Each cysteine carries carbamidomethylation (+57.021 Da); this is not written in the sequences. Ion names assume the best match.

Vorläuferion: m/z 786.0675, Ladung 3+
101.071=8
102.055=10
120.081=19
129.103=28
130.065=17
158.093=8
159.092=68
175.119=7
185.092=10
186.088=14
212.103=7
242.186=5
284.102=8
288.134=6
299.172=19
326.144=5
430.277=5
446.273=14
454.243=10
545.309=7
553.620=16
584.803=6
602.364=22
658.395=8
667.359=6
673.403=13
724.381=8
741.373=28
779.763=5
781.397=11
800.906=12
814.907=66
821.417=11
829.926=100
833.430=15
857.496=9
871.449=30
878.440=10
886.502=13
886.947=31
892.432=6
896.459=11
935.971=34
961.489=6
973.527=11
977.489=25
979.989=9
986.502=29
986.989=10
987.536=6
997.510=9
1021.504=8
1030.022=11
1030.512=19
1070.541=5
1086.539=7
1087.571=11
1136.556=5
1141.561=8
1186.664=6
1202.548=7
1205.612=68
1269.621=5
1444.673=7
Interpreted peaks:
- 886.502: y8
- 1087.571: y10
- 896.459: b9
- 973.527: y9
- 1030.022: y20^2+
- 878.440: b9-H2O
- 102.055: E immonium
- 185.092: b2
- 997.510: b10
- 101.071: Q immonium
- 658.395: y6
- 158.093: y1-NH3
- 1141.561: b12
- 1021.504: y20-NH3^2+
- 175.119: y1
- 545.309: y5
- 1269.621: b13
- 430.277: y4
- 1070.541: y10-NH3
Proposed peptide: [Acetyl]-AALGGNRDVTGSQNSVEIDALAR
Reliability: 99%
Also possible: n/a
Mods: acetylation on the N-terminus
Explained intensity: 16%
Cleavages seen: 12 of 22
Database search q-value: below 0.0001

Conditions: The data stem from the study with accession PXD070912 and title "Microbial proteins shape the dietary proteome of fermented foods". Conditions of this sample: material: tempeh; extract: SDS lysate, S-Trap tryptic peptides. Proteins were cut into peptides with trypsin. The peptide ions were fragmented by HCD; the mass spectrometer was Orbitrap Exploris 480.